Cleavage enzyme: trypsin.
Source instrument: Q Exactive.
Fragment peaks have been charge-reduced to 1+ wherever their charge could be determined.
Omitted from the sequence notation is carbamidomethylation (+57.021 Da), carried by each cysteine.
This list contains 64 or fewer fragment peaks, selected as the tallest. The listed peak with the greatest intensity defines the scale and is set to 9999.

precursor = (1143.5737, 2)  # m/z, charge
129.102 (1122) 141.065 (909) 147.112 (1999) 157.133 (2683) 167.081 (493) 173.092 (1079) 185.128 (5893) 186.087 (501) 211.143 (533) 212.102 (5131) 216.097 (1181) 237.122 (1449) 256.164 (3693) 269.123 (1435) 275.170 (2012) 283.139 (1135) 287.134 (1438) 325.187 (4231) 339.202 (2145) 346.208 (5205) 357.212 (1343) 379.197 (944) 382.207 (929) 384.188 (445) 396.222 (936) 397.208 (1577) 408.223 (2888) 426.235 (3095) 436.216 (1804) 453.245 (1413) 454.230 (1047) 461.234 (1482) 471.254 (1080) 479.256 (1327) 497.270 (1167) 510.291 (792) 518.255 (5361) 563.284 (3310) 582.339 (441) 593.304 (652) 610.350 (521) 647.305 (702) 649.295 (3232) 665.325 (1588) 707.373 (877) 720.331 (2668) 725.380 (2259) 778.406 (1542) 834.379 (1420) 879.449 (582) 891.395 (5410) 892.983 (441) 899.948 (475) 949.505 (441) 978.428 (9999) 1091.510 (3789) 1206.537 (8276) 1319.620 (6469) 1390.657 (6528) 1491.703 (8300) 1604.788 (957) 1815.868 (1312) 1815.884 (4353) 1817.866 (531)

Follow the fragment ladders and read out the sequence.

For the precursor at m/z 1143.5737 in charge state 2+, the neutral mass is 2285.133 Da.

The y series is read from the C-terminus and starts from water plus a proton (19.018):
y1 147.112: +128.094 = K
y? 275.170: +128.058 = tentatively Q, or A + G, order unknown
y? 346.208: +71.038 = A
y? 461.234: +115.026 = D
y? 518.255: +57.021 = G
y? 649.295: +131.040 = M
y? 720.331: +71.036 = A
y? 834.379: +114.048 = N
y? 891.395: +57.016 = G
y? 978.428: +87.033 = S
y? 1091.510: +113.082 = L/I
y? 1206.537: +115.027 = D
y? 1319.620: +113.083 = L/I
y? 1390.657: +71.037 = A
y? 1491.703: +101.046 = T
y? 1604.788: +113.085 = L/I
y? 1815.884: +211.096 = tentatively N + P, order unknown
Subtracting the last y ion from MH+: 470.26 = a gap that this step does not resolve

Reading from the N-terminal end, the b series starts at a proton (1.007):
b2 185.128: +184.121 = tentatively A + L/I, order unknown
b3 256.164: +71.036 = A
b4 357.212: +101.048 = T
b5 471.254: +114.042 = N

These singly charged ions give only part of the sequence: (184.121 Da)ATN(211.096 Da)LTALDLSGNAMGDA(128.058 Da)K. Mass does not tell L from I, so L stands for either.

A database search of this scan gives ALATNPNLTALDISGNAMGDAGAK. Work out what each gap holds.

AL accounts for the 184.121 gap (calc. 184.121).
PN accounts for the 211.096 gap (calc. 211.096).
GA accounts for the 128.058 gap (calc. 128.059).
The whole peptide comes to 2285.132 Da, against 2285.133 measured.

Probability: 0.99
Explained peaks: y1-H2O 129.102; y1 147.112; a2 157.133; int. AT 173.092; b2 185.128; int. NA 186.087; int. NP 212.102; int. TN 216.097; b3 256.164; int. ATN-H2O 269.123; y3 275.170; int. ATN 287.134; int. PNL 325.187; b4-H2O 339.202; y4 346.208; b4 357.212; int. ATNP 384.188; int. PNLT 426.235; b5-H2O 453.245; b5-NH3 454.230; y5 461.234; b5 471.254; int. PNLTA 497.270; y6 518.255; int. PNLTAL 610.350; y7 649.295; b7-NH3 665.325; y8 720.331; b8-NH3 778.406; y9 834.379; b9-NH3 879.449; y10 891.395; b10-H2O 949.505; y11 978.428; y12 1091.510; y13 1206.537; y14 1319.620; y15 1390.657; y16 1491.703; y17 1604.788; y19 1815.884